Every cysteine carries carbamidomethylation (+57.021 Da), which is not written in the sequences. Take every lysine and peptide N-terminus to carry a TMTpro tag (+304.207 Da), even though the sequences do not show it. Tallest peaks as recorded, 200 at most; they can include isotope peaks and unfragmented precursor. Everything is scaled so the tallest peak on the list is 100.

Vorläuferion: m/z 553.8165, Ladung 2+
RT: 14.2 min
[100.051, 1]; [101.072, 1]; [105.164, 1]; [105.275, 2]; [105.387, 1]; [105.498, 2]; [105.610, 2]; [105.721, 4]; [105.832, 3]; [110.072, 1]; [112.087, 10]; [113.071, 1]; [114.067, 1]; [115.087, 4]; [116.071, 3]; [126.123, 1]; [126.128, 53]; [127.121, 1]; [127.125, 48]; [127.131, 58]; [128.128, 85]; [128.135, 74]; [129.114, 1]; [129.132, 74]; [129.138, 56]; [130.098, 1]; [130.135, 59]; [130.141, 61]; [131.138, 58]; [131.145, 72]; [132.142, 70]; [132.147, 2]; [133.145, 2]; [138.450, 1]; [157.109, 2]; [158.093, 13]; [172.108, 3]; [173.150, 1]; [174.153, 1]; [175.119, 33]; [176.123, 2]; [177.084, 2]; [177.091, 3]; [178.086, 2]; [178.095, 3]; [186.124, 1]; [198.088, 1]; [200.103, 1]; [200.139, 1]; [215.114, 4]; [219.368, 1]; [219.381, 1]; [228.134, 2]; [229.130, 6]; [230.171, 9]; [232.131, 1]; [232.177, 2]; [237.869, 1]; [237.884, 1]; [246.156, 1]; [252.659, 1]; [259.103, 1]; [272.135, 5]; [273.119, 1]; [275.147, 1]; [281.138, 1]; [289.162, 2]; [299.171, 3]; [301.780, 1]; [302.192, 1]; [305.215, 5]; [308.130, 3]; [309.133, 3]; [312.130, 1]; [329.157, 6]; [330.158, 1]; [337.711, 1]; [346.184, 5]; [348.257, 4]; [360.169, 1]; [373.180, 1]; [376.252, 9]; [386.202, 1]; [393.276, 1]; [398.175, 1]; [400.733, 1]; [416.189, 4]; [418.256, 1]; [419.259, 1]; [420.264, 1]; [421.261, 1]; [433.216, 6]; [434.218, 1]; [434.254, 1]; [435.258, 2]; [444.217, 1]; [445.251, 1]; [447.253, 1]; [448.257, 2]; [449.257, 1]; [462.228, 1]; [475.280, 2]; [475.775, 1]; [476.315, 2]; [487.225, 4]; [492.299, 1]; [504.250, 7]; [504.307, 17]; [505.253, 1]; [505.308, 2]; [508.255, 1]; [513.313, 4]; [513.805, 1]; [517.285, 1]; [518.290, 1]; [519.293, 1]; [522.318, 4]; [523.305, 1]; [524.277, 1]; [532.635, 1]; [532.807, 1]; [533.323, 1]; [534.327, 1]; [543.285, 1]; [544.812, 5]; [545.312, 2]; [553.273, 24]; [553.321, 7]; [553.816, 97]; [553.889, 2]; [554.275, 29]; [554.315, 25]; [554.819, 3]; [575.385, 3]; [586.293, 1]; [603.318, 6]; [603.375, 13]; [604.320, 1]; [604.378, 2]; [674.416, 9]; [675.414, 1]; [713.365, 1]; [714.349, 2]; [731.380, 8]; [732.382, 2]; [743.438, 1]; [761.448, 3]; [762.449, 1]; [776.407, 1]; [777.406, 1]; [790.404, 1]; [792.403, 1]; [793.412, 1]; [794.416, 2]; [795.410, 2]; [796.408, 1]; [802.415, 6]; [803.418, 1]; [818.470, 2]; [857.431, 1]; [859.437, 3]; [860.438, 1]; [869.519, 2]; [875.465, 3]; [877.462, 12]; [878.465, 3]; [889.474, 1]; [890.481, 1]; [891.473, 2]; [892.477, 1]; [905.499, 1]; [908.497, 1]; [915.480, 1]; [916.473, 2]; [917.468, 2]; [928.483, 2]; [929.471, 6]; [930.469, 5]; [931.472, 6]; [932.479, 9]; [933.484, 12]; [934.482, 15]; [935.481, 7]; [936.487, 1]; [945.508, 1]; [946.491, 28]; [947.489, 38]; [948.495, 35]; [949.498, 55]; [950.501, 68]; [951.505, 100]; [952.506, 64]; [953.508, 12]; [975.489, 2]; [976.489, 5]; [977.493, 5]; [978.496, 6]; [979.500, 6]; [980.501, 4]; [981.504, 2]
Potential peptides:
1. AQVASGGGR (confidence 0.99)
Chemical formula: C39[13C]7H80N14[15N]2O15; Theoretical neutral mass: 1105.6165 Da; Share of listed intensity explained: 60%; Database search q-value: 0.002; Measured neutral mass: 1105.618 Da; Order taken from the database: none
Fragment ions: 553.816 p²⁺, 128.128 reporter, 129.132 reporter, 128.135 reporter, 131.145 reporter, 132.142 reporter, 130.141 reporter, 130.135 reporter, 127.131 reporter, 131.138 reporter, 129.138 reporter, 126.128 reporter, 127.125 reporter, 175.119 y1, 554.315 p²⁺ isotope, 504.307 b2, 158.093 y1-NH3, 603.375 b3, 112.087 R-NH3 immonium, 376.252 b1, 674.416 b4, 731.380 y8, 504.250 y6, 603.318 y7, 329.157 y4-NH3, 433.216 y5, 346.184 y4, 272.135 y3-NH3, 305.215 tag ion, 544.812 p-H2O²⁺, 215.114 y2-NH3, 416.189 y5-NH3, 348.257 a1, 487.225 y6-NH3, 761.448 b5, 299.171 int. QVA, 575.385 a3, 554.819 p²⁺ 2nd isotope, 604.378 b3 isotope, 176.123 y1 isotope, 133.145 reporter, 714.349 y8-NH3, 545.312 p-H2O²⁺ isotope, 289.162 y3, 157.109 y1-H2O, 132.147 reporter, 476.315 a2, 732.382 y8 isotope, 818.470 b6, 505.308 b2 isotope, 259.103 int. SGGG, 586.293 y7-NH3, 101.072 Q immonium, 675.414 b4 isotope, 915.480 b8-NH3, 713.365 y8-H2O, 604.320 y7 isotope, 127.121 reporter, 129.114 R immonium, 330.158 y4-NH3 isotope, 762.449 b5 isotope, 505.253 y6 isotope, 434.218 y5 isotope, 386.202 int. QVAS, 743.438 b5-H2O, 126.123 reporter, 273.119 int. ASGG

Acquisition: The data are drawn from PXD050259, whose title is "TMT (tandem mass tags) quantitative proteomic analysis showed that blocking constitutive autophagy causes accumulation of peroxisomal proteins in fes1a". The origin of the sample is Arabidopsis thaliana. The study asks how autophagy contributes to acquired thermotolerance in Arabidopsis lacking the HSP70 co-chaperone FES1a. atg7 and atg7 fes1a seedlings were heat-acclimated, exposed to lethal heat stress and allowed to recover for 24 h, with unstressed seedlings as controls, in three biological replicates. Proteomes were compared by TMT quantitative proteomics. Conditions of this sample: material: seedlings; medium: MS solid medium. The digest was prepared with trypsin. The fragmentation method was HCD, and the measurements were made on Q Exactive HF.